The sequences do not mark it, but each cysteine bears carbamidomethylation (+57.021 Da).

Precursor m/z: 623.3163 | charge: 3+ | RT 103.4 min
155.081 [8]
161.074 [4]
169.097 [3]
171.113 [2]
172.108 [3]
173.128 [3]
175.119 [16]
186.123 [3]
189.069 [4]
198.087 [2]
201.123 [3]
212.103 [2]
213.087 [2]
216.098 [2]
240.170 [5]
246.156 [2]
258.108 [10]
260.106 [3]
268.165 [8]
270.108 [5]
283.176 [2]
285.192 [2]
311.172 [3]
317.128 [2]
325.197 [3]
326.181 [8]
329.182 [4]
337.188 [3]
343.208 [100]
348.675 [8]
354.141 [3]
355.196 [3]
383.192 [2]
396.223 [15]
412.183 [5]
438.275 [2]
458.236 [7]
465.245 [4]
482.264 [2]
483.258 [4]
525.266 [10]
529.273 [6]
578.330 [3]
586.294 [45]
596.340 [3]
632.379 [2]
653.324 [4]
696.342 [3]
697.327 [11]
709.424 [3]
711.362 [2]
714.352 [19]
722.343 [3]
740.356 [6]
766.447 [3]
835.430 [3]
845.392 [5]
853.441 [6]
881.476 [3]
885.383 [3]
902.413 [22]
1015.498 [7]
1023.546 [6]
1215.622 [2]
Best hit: AADPGIQSLLGMQGADPAR
Chance of being right: 99%
Monoisotopic mass: 1866.9258 Da
Mass error: +0.7 ppm
Share of listed intensity explained: 90%
Cleavages seen: 15 of 18
Peak labels: [(343.208, "y3"), (586.294, "y6"), (902.413, "y9"), (714.352, "y7"), (175.119, "y1"), (396.223, "int(PGIQ)"), (697.327, "y7-17"), (258.108, "b3"), (525.266, "b6"), (326.181, "y3-17"), (268.165, "int(PGI)"), (155.081, "int(PG)"), (348.675, "y7-18^2"), (458.236, "y4"), (1015.498, "y10"), (529.273, "y5"), (853.441, "b9"), (740.356, "b8"), (1023.546, "b11"), (412.183, "b5"), (845.392, "y8"), (270.108, "int(DPG)"), (653.324, "b7"), (161.074, "int(GM-28)"), (483.258, "int(PGIQS)"), (329.182, "int(IQS)"), (189.069, "int(GM)"), (260.106, "int(MQ)"), (201.123, "int(SL)"), (722.343, "b8-18"), (311.172, "int(IQS-18)"), (696.342, "y7-18"), (596.340, "int(PGIQSL)"), (173.128, "int(SL-28)"), (172.108, "y3^2"), (325.197, "y3-18"), (169.097, "int(PA)"), (835.430, "b9-18"), (885.383, "y9-17"), (198.087, "int(QS-18)"), (1215.622, "y12"), (213.087, "int(DP)"), (317.128, "int(GMQ)"), (216.098, "int(QS)"), (171.113, "int(GI)"), (246.156, "y2"), (383.192, "int(DPGI)")]

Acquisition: The study's record names Alteromonas macleodii and Ruegeria pomeroyi DSS-3. Experimental condition: strain: DSS-3; material: cells; medium: glucose + acetate. The sample was digested using trypsin. The instrument in this experiment was Orbitrap Fusion.